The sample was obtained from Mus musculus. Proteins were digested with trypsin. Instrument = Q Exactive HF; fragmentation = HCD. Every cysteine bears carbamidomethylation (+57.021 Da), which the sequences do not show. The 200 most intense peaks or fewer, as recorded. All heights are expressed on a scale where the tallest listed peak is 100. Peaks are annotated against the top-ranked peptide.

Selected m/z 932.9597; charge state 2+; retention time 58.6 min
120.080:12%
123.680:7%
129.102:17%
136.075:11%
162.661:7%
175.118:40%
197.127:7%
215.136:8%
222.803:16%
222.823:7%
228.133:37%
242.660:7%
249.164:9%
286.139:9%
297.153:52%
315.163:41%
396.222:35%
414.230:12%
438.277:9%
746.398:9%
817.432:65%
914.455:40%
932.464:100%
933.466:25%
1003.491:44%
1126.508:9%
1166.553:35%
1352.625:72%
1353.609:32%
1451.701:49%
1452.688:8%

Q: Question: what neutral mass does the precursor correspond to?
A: 1863.905 Da; that is (m/z − 1.00728) times 2.

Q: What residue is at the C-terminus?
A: Arginine, R.

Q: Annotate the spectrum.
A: 175.118 (y1+ +R), 746.398 (y6+), 817.432 (y7+ +A), 1003.491 (y9+ +AN[Deamidated]), 1166.553 (y10+ +Y), 1352.625 (y12+ +GE), 1451.701 (y13+ +V), 228.133 (b2+ +LN), 315.163 (b3+ +S), 414.230 (b4+ +V), 297.153 (b3-H2O+), 396.222 (b4-H2O+), 286.139 (internal-VGE), 136.075 (imm(Y))

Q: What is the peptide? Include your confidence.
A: LNSVVGEYAN[Deamidated]ACLQVAR
Conf.: 0.98
Alternatives: none close

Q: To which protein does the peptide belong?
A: Isoamyl acetate-hydrolyzing esterase 1 homolog (Iah1, Q9DB29), residues 155 to 171.

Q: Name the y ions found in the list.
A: y1, y6, y7, y9, y10, y12 and y13.

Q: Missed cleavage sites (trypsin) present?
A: Zero.

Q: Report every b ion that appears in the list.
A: b2, b3 and b4.